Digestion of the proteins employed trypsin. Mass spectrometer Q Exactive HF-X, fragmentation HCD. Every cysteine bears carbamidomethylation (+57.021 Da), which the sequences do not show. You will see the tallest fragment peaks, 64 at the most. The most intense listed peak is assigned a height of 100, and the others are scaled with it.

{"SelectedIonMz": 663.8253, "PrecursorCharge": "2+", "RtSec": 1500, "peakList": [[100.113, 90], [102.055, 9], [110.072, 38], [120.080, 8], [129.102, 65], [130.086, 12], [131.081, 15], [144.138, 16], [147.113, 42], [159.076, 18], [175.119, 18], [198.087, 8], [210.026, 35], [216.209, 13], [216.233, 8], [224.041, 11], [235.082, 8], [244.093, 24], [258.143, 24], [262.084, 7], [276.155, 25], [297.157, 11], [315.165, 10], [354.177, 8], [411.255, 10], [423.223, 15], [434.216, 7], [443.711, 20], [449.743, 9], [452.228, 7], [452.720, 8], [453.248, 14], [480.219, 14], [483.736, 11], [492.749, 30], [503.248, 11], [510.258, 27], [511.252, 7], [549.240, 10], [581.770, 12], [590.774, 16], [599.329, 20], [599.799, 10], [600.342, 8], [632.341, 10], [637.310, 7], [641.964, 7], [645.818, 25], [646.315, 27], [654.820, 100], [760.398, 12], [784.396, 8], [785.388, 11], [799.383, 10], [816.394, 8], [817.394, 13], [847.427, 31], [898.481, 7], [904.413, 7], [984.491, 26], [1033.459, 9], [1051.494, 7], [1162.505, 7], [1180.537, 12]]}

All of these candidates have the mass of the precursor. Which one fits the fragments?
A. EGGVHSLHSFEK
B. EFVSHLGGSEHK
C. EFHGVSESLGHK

Chosen: A (EGGVHSLHSFEK). b and y ions matched: 15 for A, 3 for B and 3 for C.

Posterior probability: 99%
Fragment ions: a1 = 102.06, Imm-H = 110.07, Imm-F = 120.08, y1-H2O = 129.10, y1-NH3 = 130.09, y1 = 147.11, a2 = 159.08, b3 = 244.09, y2-H2O = 258.14, y2 = 276.16, y3 = 423.22, b9-H2O 2+ = 443.71, a5 = 452.23, b9 2+ = 452.72, b5 = 480.22, y8 2+ = 492.75, y4 = 510.26, b6-H2O = 549.24, b11-H2O 2+ = 581.77, b11 2+ = 590.77, precursor-H2O 2+ = 654.82, y6 = 760.40, b8-H2O = 799.38, b8 = 817.39, y7 = 847.43, y8 = 984.49, b10 = 1051.49, b11 = 1180.54